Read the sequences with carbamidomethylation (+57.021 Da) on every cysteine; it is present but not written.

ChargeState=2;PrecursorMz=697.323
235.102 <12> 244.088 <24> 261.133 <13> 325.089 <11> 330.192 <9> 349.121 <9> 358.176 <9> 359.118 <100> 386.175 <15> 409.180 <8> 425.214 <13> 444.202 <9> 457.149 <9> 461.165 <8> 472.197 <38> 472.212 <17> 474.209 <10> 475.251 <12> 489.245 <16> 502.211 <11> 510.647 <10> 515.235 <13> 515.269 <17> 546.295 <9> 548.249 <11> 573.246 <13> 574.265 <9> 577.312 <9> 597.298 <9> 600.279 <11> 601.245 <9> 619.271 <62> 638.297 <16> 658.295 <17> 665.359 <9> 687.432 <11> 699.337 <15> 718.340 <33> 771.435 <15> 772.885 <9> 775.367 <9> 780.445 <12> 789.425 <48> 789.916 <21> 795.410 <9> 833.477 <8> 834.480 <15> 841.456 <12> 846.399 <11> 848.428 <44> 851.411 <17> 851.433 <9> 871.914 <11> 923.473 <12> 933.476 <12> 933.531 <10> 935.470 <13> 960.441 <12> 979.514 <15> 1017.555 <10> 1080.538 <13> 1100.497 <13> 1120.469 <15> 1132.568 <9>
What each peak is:
b(3) 359.118
b(5) 619.271
b(4) 472.197
b(6) 718.340
b(2) 244.088
internal-FVQN 489.245
b(9) 1120.469
internal-DLFV 475.251
b(8) 960.441
b(7) 846.399
y(5) 548.249
y(7) 775.367
Proposed peptides:
#1 DQDLFVQNCAAL	almost certain
Mods: only the fixed ones
Formula: C59H92N16O21S
Theoretical neutral mass: 1392.6344 Da
Intensity explained: 34%
Cleavages seen: 8 of 11
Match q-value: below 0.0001
Protein match: Microfibril-associated glycoprotein 4 (MFAP4, P55083)
Residues: 191-202
Taxon: Homo sapiens
Specificity: one end was not made by the enzyme
Order not shown by the fragments: D1-Q2, A10-L12

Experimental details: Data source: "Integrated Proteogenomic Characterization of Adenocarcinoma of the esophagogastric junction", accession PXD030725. Organism of origin: Homo sapiens. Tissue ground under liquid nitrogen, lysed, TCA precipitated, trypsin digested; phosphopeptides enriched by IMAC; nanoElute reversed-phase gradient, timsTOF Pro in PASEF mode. Recorded for this sample: material: esophagogastric junction tissue. The protease here was trypsin.